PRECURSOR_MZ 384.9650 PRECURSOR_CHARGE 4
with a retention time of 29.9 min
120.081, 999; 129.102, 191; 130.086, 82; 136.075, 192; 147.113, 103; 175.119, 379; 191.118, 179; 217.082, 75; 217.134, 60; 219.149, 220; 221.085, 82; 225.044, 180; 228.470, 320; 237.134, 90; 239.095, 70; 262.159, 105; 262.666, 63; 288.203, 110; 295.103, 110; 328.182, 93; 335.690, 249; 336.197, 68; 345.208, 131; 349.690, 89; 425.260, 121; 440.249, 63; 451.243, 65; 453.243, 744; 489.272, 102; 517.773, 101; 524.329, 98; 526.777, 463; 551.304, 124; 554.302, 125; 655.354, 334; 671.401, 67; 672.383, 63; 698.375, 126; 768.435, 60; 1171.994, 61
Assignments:
175.119 → y1
288.203 → y2
425.260 → y3
554.302 → y4
655.354 → y5
328.182 → y5 2+
768.435 → y6
440.249 → y11 3+
489.272 → y12 3+
191.118 → a2
120.081 → immonium F
Candidates:
1. AFIRGSHLTEHLR | near certain
Intensity explained: 37%
Species: Homo sapiens

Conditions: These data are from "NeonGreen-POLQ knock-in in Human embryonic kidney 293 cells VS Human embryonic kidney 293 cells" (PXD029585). Source species: Homo sapiens. The enzyme used for digestion was trypsin. Instrument and fragmentation method: Orbitrap Exploris 480, HCD.